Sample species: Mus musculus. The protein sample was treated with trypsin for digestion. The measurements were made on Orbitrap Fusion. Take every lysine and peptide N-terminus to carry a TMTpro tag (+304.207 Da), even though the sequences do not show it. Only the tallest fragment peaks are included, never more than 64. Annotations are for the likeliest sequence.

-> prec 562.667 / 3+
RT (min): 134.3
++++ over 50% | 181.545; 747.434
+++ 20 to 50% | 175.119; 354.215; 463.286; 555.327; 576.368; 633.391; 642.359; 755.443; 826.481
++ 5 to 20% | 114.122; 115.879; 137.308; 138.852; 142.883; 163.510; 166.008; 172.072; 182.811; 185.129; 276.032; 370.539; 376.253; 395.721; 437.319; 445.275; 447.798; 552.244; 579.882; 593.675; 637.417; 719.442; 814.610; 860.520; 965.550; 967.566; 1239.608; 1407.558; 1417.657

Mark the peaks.
175.119 → y1
555.327 → y5
642.359 → y6
755.443 → y7
826.481 → y8
376.253 → b1
463.286 → b2
576.368 → b3
633.391 → b4
747.434 → b5
860.520 → b6
354.215 → y3-NH3
445.275 → b2-H2O
719.442 → a5
172.072 → internal GN
185.129 → internal IA

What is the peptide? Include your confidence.
ASIGNIALSPSPVR (99%)